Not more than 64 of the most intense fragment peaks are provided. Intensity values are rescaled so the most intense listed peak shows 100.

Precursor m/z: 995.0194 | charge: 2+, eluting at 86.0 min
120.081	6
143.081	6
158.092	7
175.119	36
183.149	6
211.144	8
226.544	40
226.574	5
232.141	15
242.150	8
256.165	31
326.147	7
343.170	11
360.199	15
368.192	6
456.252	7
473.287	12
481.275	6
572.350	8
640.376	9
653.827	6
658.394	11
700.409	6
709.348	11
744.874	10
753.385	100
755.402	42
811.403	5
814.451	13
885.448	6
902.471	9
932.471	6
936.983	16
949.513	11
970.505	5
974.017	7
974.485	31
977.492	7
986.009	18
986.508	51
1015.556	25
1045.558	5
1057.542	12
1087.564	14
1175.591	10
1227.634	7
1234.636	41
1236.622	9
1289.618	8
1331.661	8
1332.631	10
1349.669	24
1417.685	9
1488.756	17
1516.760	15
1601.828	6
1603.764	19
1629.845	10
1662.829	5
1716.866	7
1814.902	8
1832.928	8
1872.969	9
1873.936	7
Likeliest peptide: AALIDRDFIC[Carbamidomethyl]NQVLQGR [0.99]
Theoretical neutral mass: 1988.0262 Da | Error: -1.0 ppm | Bond coverage: 14 of 16 | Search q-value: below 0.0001 | Protein match: ABC-type dipeptide transport system, periplasmic component (Ferpe_1462, H9UDD8) | Protein positions: 343-359
Annotation: y12²⁺ = 753.385 | precursor-NH3²⁺ = 986.508 | b7 = 755.402 | y10 = 1234.636 | y1 = 175.119 | y8 = 974.485 | b3 = 256.165 | b9 = 1015.556 | y11 = 1349.669 | y13-NH3 = 1603.764 | precursor-H2O²⁺ = 986.009 | a13 = 1488.756 | y2 = 232.141 | y3 = 360.199 | b13 = 1516.760 | y9 = 1087.564 | y7 = 814.451 | y4 = 473.287 | b12²⁺ = 709.348 | y3-NH3 = 343.170 | b14 = 1629.845 | y12-NH3²⁺ = 744.874 | b10 = 1175.591 | y11-NH3 = 1332.631 | b6 = 640.376 | b8 = 902.471 | b12 = 1417.685 | y11-H2O = 1331.661 | b16 = 1814.902 | internal LQ = 242.150 | y5 = 572.350 | b11 = 1289.618 | y14-NH3 = 1716.866 | y1-NH3 = 158.092 | y4-NH3 = 456.252 | b2 = 143.081 | b8-NH3 = 885.448 | imm(F) = 120.081 | y6 = 700.409

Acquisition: The sample was obtained from Fervidobacterium pennivorans DSM 9078. Experimental condition: strain: DSM 9078; genome: CP003260. Proteins were subjected to digestion with trypsin. The instrument used was Orbitrap Exploris 480.